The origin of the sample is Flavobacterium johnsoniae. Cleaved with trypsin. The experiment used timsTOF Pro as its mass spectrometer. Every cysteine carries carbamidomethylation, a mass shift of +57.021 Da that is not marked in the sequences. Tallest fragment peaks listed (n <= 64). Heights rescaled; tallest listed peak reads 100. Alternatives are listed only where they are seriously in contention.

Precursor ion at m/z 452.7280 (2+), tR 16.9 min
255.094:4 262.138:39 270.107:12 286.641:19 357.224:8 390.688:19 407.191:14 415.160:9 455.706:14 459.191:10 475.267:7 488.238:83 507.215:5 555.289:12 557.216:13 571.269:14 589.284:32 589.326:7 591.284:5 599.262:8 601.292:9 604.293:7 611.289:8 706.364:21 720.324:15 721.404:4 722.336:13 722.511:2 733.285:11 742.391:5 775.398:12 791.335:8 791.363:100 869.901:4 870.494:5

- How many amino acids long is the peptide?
  8 residues.

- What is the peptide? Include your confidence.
  IAMTPEDK 99%

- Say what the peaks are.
  y7 at 791.363 | y4 at 488.238 | y2 at 262.138 | y5 at 589.284 | y6 at 720.324 | y5-H2O at 571.269 | int MTPE at 459.191

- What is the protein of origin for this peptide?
  Septal ring factor EnvC, activator of murein hydrolases AmiA and AmiB (SAMN05444388_101879, A0A1M5HIX9), residues 270 to 277.

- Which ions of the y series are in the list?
  y2, y4, y5, y6 and y7.

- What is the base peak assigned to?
  The signal at m/z 791.363 is annotated y7: the last 7 residues (AMTPEDK), charge 1+.